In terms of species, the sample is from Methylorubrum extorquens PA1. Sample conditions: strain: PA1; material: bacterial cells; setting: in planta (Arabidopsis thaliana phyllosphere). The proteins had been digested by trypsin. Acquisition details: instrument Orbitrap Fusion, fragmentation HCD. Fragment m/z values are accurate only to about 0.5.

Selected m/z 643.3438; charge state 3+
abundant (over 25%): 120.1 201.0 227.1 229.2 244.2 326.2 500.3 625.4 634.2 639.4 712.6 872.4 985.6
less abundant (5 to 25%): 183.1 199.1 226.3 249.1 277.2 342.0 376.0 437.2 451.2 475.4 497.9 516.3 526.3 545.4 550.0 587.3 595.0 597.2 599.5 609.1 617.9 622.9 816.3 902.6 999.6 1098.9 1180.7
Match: LDFEPEVILTSFHGVPK (confidence 0.99)
Modified residues: none; Chemical formula: C91H138N20O26; Calculated monoisotopic mass: 1927.0091 Da; Intensity explained: 52%; Species: Methylorubrum extorquens; Observed mass: 1927.010 Da; Stretches of unproven order: L1-D2, P5-E6, T10-S11, F12-V15, P16-K17
Ions assigned: {"244.2": "y2", "872.4": "y8", "985.6": "y9", "1098.9": "y10", "550.0": "y10(2+)", "599.5": "y11(2+)", "712.6": "y13(2+)", "475.4": "y13(3+)", "229.2": "b2", "376.0": "b3", "622.9": "b11(2+)", "226.3": "y2-18", "326.2": "y3-17", "1180.7": "y11-17", "201.0": "a2 or y4(2+)", "437.2": "y8(2+) or y12-18(3+)", "120.1": "imm. F"}